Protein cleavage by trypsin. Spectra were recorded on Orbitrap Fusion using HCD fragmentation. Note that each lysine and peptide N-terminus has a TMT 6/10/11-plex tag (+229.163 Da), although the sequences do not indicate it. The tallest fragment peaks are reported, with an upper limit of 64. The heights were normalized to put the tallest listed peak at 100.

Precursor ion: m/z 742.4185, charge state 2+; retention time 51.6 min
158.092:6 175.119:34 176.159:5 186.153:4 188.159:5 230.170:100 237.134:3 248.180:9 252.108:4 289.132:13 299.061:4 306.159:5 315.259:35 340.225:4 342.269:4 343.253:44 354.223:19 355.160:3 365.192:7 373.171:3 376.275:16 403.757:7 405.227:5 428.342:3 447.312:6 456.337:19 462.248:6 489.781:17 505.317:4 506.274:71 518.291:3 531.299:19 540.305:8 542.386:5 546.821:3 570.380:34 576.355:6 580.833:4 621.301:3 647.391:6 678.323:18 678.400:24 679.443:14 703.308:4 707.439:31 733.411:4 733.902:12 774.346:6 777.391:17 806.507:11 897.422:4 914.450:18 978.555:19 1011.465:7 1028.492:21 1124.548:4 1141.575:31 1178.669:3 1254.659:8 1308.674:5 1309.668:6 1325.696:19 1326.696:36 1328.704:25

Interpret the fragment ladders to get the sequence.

Neutral precursor mass: 1482.822 Da, from m/z 742.4185 at charge 2+.

y series, C-terminal residue first, counted from water plus a proton (19.018):
y1 175.119: +156.101 = R
y2 306.159: +131.040 = M
y3 405.227: +99.068 = V
y4 506.274: +101.047 = T
y5 621.301: +115.027 = D
y6 678.323: +57.022 = G
y7 777.391: +99.068 = V
y8 914.450: +137.059 = H
y9 1028.492: +114.042 = N
y10 1141.575: +113.083 = L/I
Taking the last y ion from MH+ leaves 342.25 = L/I with the terminal +229.16

In the b series, reading runs from the N-terminus and begins at a proton (1.007):
b1 343.253: +342.246 = L/I with the terminal +229.16
b2 456.337: +113.084 = L/I
b3 570.380: +114.043 = N
b4 707.439: +137.059 = H
b5 806.507: +99.068 = V
b7 978.555: +172.048 = possibly D + G
b9 1178.669: +200.114 = possibly L/I + S, or T + V
Taking water and the last b ion from MH+ leaves 287.15 = possibly M + R

It matches ILNHVGDTVMR, which is 1482.818 Da by calculation. The ladders do not distinguish L from I.

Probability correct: 99%
Peaks accounted for:
230.170	tag ion
506.274	y4
343.253	b1
315.259	a1
570.380	b3
175.119	y1
707.439	b4
1141.575	y10
1028.492	y9
456.337	b2
978.555	b7
531.299	b8-H2O 2+
914.450	y8
678.323	y6
777.391	y7
489.781	b7 2+
679.443	a4
289.132	y2-NH3
733.902	prec-NH3 2+
806.507	b5
540.305	b8 2+
365.192	internal LNH
1011.465	y9-NH3
403.757	b5 2+
158.092	y1-NH3
405.227	y3
542.386	a3
306.159	y2
1124.548	y10-NH3
733.411	prec-H2O 2+
580.833	b9-H2O 2+
252.108	internal NH
897.422	y8-NH3
373.171	internal VGDT
237.134	internal HV
1178.669	b9
428.342	a2
621.301	y5